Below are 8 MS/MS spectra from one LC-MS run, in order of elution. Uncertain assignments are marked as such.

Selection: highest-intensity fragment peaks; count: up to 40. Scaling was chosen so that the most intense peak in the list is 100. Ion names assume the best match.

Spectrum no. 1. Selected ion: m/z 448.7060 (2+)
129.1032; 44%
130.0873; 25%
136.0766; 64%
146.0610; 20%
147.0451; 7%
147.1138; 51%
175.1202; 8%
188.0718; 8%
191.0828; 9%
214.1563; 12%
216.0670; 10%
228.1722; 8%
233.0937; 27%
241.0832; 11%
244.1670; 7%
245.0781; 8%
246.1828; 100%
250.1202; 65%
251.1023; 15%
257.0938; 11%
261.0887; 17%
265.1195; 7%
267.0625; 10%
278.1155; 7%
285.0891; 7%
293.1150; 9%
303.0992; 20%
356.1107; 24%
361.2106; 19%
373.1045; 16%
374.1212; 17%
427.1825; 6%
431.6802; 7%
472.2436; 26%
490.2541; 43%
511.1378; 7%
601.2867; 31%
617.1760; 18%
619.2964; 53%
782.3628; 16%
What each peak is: 147.1138 = y1 +K, 246.1828 = y2 +V, 361.2106 = y3 +D, 490.2541 = y4 +E, 619.2964 = y5 +E, 782.3628 = y6 +Y, 278.1155 = b2 +NY, 129.1032 = y1-H2O, 130.0873 = y1-NH3, 228.1722 = y2-H2O, 472.2436 = y4-H2O, 601.2867 = y5-H2O, 261.0887 = b2-NH3, 250.1202 = a2, 245.0781 = internal ED, 265.1195 = internal YE-CO, 293.1150 = internal YE, 356.1107 = internal EED-H2O, 374.1212 = internal EED, 136.0766 = immonium Y
First choice: NYEEDVK (confident)

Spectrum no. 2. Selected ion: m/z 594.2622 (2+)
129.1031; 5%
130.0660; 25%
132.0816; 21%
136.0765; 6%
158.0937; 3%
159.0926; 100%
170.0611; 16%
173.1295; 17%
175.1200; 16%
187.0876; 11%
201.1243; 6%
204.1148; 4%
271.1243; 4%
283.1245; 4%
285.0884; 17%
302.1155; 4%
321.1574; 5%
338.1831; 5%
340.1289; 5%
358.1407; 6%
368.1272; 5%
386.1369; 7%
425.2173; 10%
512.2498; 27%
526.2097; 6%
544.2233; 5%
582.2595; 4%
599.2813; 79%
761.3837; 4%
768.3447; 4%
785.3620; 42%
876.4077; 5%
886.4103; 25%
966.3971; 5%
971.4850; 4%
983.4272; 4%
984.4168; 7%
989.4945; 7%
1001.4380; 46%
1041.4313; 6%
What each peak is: -
First choice: no reliable match

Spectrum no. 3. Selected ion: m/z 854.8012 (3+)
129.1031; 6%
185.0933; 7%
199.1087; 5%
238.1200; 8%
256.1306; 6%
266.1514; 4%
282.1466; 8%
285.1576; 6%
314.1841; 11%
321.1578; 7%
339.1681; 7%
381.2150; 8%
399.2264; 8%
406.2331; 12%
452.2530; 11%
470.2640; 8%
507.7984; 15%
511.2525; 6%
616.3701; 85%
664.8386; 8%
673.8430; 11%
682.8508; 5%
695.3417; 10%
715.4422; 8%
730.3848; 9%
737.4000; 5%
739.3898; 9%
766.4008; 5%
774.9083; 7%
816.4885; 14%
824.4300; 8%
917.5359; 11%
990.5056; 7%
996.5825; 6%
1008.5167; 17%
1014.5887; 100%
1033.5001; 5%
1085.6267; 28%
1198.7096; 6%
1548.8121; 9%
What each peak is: 406.2331 = y4, 616.3701 = y6 +PI, 715.4422 = y7 +V, 816.4885 = y8 +T, 917.5359 = y9 +T, 1014.5887 = y10 +P, 507.7984 = y10++, 1085.6267 = y11 +A, 1198.7096 = y12 +L, 314.1841 = b4, 737.4000 = b9, 824.4300 = b10 +S, 1008.5167 = b12 +PS, 682.8508 = b16++, 739.3898 = b17++ +L, 1548.8121 = b18 +A, 774.9083 = b18++, 129.1031 = y1-H2O, 996.5825 = y10-H2O, 990.5056 = b12-H2O, 673.8430 = b16-H2O++, 730.3848 = b17-H2O++, 766.4008 = b18-NH3++, 185.0933 = internal SP, 199.1087 = internal PT, 238.1200 = internal PGT-H2O, 256.1306 = internal PGT, 266.1514 = internal APP, 282.1466 = internal PSP, 339.1681 = internal PSPG, 399.2264 = internal PTTV, 470.2640 = internal PGTTL, 511.2525 = internal PPAGTS
First choice: GKGAPPAGTSPSPGTTLAPTTVPITSAK (fairly confident)

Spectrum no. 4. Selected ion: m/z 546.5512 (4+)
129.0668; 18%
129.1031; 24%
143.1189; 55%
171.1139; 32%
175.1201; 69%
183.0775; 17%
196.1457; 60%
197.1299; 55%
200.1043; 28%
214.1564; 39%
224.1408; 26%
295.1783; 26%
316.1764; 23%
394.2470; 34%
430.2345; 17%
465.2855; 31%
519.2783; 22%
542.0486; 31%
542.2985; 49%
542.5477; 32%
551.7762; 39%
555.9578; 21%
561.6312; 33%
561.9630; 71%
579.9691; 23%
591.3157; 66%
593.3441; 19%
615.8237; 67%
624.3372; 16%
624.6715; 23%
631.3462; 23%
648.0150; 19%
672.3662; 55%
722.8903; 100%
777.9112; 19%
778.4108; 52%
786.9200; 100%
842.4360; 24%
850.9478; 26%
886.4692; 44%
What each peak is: 175.1201 = y1 +R, 631.3462 = y4 +RYH, 316.1764 = y4++, 430.2345 = y6++ +LD, 551.7762 = y8++ +NE, 615.8237 = y9++ +K, 672.3662 = y10++ +L, 722.8903 = y11++ +T, 786.9200 = y12++ +Q, 850.9478 = y13++ +Q, 886.4692 = y14++ +A, 591.3157 = y14+++, 624.3372 = y15+++ +V, 648.0150 = y16+++ +A, 624.6715 = b16+++, 842.4360 = y6-NH3, 777.9112 = y12-H2O++, 778.4108 = y12-NH3++, 224.1408 = b2-H2O, 295.1783 = b3-H2O, 394.2470 = b4-H2O, 465.2855 = b5-H2O, 593.3441 = b6-H2O, 214.1564 = a2, 542.0486 = precursor-H2O++++, 542.2985 = precursor-NH3++++, 143.1189 = internal AV-CO, 171.1139 = internal AV, 200.1043 = internal AQ, 542.5477 = precursor-NH3++++ iso1
First choice: QLAVAQQTLKNELDRYHR (confident)

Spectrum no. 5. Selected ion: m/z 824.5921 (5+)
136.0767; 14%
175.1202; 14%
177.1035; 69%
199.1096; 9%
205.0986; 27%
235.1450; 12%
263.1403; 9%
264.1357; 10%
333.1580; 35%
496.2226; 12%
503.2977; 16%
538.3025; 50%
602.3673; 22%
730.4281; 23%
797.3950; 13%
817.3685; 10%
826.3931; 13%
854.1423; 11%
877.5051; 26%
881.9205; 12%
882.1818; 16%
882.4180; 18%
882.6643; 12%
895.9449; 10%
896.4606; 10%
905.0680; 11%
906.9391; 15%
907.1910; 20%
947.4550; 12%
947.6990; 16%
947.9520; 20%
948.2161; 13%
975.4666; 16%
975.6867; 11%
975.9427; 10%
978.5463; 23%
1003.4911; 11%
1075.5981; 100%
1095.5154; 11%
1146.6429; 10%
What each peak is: 175.1202 = y1 +R, 503.2977 = y4 +QSI, 602.3673 = y5 +V, 730.4281 = y6 +Q, 978.5463 = y8 +TF, 1075.5981 = y9 +P, 538.3025 = y9++, 1146.6429 = y10 +A, 205.0986 = b2 +GF, 333.1580 = b3 +Q, 496.2226 = b4 +Y, 177.1035 = a2, 199.1096 = internal PT, 235.1450 = internal YV-CO, 263.1403 = internal YV, 136.0767 = immonium Y
First choice: GFQYVLEC(cam)DHHSGDYKHFREWGSHAPTFQVQSIR (fairly confident)

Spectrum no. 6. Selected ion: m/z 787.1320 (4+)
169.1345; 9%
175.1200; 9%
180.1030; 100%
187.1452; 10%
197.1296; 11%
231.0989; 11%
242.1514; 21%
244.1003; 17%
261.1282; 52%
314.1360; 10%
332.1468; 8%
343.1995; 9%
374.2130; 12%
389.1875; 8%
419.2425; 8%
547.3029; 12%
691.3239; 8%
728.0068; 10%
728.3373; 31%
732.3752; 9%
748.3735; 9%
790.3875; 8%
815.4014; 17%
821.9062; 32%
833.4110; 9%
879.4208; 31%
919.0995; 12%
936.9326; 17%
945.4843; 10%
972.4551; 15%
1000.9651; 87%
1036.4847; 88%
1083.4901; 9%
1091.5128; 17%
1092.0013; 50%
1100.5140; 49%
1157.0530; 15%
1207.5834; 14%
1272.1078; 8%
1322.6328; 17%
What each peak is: 175.1200 = y1 +R, 419.2425 = y3 +PF, 547.3029 = y4 +Q, 790.3875 = y6 +NE, 748.3735 = y11++, 821.9062 = y12++ +F, 879.4208 = y13++ +D, 936.9326 = y14++ +D, 972.4551 = y15++ +A, 1000.9651 = y16++ +G, 1036.4847 = y17++ +A, 691.3239 = y17+++, 1100.5140 = y18++ +Q, 1157.0530 = y19++ +I, 1207.5834 = y20++ +T, 1272.1078 = y21++ +E, 1322.6328 = y22++ +T, 261.1282 = b2 +LM(ox), 374.2130 = b3 +L, 833.4110 = b7, 1091.5128 = y18-H2O++, 1092.0013 = y18-NH3++, 197.1296 = b2-CH4SO, 815.4014 = b7-H2O, 231.0989 = internal TE, 242.1514 = internal LQ, 314.1360 = internal TET-H2O, 332.1468 = internal TET, 343.1995 = internal LQT, 389.1875 = internal M(ox)LQ
First choice: LM(ox)LQTETIQAGADDFKERYENEQPFR (confident)

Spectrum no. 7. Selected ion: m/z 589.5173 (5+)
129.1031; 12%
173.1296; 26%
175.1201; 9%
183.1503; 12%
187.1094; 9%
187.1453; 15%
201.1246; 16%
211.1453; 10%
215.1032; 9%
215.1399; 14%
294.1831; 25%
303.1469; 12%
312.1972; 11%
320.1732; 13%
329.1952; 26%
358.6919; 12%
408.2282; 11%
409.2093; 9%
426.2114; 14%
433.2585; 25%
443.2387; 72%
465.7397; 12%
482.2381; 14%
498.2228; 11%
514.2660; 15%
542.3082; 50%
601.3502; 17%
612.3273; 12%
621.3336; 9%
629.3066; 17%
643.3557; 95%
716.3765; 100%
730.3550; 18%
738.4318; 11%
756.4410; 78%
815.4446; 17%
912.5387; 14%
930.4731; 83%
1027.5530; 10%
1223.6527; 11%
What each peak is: 175.1201 = y1 +R, 329.1952 = y3 +GP, 443.2387 = y4 +N, 542.3082 = y5 +V, 643.3557 = y6 +T, 756.4410 = y7 +L, 912.5387 = y9 +GV, 1027.5530 = y10 +D, 320.1732 = b2 +YR, 433.2585 = b3 +I, 601.3502 = b5 +PA, 716.3765 = b6 +D, 358.6919 = b6++, 815.4446 = b7 +V, 408.2282 = b7++, 930.4731 = b8 +D, 465.7397 = b8++, 514.2660 = b9++ +P, 621.3336 = b11++ +LT, 426.2114 = y4-NH3, 738.4318 = y7-H2O, 303.1469 = b2-NH3, 1223.6527 = b11-H2O, 612.3273 = b11-H2O++, 173.1296 = internal SL-CO, 183.1503 = internal IP-CO, 187.1094 = internal DV-CO, 187.1453 = internal LT-CO, 201.1246 = internal SL, 211.1453 = internal IP, 215.1032 = internal DV, 215.1399 = internal LT, 498.2228 = internal PADVD
First choice: YRIPADVDPLTITSSLSSDGVLTVNGPR (confident)

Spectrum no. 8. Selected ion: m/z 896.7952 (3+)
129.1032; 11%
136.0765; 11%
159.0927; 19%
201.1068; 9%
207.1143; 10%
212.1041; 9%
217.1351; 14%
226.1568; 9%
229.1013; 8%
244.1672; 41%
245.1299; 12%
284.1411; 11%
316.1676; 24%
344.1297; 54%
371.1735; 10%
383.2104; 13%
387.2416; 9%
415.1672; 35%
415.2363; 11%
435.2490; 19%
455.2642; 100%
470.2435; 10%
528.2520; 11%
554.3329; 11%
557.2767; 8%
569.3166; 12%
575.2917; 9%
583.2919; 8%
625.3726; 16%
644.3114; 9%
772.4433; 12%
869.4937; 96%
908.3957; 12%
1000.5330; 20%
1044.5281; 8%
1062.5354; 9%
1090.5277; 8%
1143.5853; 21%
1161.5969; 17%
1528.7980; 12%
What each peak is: 244.1672 = y2 +PK, 455.2642 = y4 +PN, 554.3329 = y5 +V, 625.3726 = y6 +A, 772.4433 = y7 +F, 869.4937 = y8 +P, 435.2490 = y8++, 1000.5330 = y9 +M, 1062.5354 = b10, 1161.5969 = b11 +V, 129.1032 = y1-H2O, 226.1568 = y2-H2O, 575.2917 = b6-H2O, 1044.5281 = b10-H2O, 1143.5853 = b11-H2O, 207.1143 = a2, 201.1068 = internal PM-CO, 212.1041 = internal PN, 217.1351 = internal PF-CO, 229.1013 = internal PM, 245.1299 = internal PF, 284.1411 = internal PW, 316.1676 = internal PFA, 344.1297 = internal PMD, 371.1735 = internal SPW, 383.2104 = internal PWV, 415.1672 = internal PMDA, 415.2363 = internal PFAV, 470.2435 = internal VSPW, 528.2520 = internal PMDAL, 159.0927 = immonium W
First choice: SFGTTVSPWVVPMDALMPFAVPNPK (fairly confident)

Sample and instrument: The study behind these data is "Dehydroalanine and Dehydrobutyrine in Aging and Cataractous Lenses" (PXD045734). The sample was prepared from Homo sapiens. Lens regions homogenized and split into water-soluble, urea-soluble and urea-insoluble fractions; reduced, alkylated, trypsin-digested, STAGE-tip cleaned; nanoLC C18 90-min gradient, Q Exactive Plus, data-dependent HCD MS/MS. Conditions of this sample: material: lens fiber cells; extract: urea-insoluble fraction. Peptides were generated by digestion with trypsin. For these spectra the fragmentation method was HCD.